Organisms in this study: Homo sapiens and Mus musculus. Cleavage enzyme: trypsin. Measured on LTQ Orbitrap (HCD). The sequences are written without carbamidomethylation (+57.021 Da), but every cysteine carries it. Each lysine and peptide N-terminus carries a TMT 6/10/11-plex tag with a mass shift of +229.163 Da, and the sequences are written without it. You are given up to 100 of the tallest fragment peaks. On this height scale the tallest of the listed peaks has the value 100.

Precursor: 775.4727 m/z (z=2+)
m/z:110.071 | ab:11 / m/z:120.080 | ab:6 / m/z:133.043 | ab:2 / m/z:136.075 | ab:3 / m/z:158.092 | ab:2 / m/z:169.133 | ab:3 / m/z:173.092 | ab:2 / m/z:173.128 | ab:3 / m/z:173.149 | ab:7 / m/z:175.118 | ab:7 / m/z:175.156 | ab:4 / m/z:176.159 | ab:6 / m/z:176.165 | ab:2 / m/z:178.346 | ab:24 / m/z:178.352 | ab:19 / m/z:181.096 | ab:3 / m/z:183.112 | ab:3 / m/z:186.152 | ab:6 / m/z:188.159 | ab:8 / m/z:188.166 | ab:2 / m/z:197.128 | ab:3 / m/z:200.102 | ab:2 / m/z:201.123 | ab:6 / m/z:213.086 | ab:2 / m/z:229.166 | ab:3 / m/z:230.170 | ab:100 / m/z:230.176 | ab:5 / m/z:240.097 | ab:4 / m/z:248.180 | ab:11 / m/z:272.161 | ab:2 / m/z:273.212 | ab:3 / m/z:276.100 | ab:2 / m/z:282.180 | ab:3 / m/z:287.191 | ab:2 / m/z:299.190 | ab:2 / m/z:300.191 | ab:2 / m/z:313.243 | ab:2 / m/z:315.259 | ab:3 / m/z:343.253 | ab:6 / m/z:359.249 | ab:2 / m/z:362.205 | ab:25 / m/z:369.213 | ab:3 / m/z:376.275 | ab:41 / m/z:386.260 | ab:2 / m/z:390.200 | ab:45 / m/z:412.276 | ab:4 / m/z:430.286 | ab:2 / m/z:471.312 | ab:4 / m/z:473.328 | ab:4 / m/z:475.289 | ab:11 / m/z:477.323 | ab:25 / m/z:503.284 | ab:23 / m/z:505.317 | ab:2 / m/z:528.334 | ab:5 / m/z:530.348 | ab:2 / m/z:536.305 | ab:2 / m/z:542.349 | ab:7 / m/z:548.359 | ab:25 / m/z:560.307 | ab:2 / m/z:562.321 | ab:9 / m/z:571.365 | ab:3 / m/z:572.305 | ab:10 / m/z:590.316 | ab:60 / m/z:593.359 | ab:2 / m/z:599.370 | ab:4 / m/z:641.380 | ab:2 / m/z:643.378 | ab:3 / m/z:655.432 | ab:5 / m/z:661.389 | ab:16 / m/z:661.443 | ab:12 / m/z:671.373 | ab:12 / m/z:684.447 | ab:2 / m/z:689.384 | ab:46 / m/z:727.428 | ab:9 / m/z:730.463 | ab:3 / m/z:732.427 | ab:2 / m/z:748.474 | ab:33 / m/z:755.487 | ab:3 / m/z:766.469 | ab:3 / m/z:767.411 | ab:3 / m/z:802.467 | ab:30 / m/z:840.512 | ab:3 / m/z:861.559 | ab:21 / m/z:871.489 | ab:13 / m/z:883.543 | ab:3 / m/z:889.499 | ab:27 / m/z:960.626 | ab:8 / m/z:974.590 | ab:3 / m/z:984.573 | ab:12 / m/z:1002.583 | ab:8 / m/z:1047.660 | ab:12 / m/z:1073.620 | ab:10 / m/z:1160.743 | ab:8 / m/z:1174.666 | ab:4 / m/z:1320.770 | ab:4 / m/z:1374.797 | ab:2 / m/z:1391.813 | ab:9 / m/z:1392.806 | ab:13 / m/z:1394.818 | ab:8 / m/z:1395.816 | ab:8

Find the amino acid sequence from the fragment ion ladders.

For the precursor at m/z 775.4727 in charge state 2+, the neutral mass is 1548.931 Da.

y series read C-terminus first; origin at water plus a proton (19.018):
y1 376.275: +357.257 = K(+229.16)
y2 477.323: +101.048 = T
y3 548.359: +71.036 = A
y4 661.443: +113.084 = L/I
y5 748.474: +87.031 = S
y6 861.559: +113.085 = L/I
y7 960.626: +99.067 = V
y8 1047.660: +87.034 = S
y9 1160.743: +113.083 = L/I
How far from the last y ion to MH+? 389.20 = C(+57.02) with the terminal +229.16

The b series is read from the N-terminus and starts from a proton (1.007):
b1 390.200: +389.193 = C(+57.02) with the terminal +229.16
b2 503.284: +113.084 = L/I
b3 590.316: +87.032 = S
b4 689.384: +99.068 = V
b5 802.467: +113.083 = L/I
b6 889.499: +87.032 = S
b7 1002.583: +113.084 = L/I
b8 1073.620: +71.037 = A
b9 1174.666: +101.046 = T
Last b ion to MH+ minus water: 357.26 = K(+229.16)

The peptide matched here is CLSVISLATK; its mass is calculated as 1548.931 Da. The mass differences alone cannot distinguish L from I.

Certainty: high
Matched peaks: 376.275 [y1], 477.323 [y2], 548.359 [y3], 661.443 [y4], 748.474 [y5], 861.559 [y6], 960.626 [y7], 1047.660 [y8], 1160.743 [y9], 390.200 [b1], 503.284 [b2], 590.316 [b3], 689.384 [b4], 802.467 [b5], 889.499 [b6], 1002.583 [b7], 1073.620 [b8], 1174.666 [b9], 359.249 [y1-NH3], 530.348 [y3-H2O], 730.463 [y5-H2O], 572.305 [b3-H2O], 671.373 [b4-H2O], 871.489 [b6-H2O], 984.573 [b7-H2O], 362.205 [a1], 475.289 [a2], 562.321 [a3], 661.389 [a4], 974.590 [a7], 766.469 [prec-H2O^2], 173.092 [int(AT)], 173.128 [int(LS-CO)], 183.112 [int(LS-H2O)], 201.123 [int(LS)], 272.161 [int(SLA)], 282.180 [int(LSV-H2O)], 300.191 [int(LSV)], 133.043 [Imm-C(cam)], 230.170 [tag ion]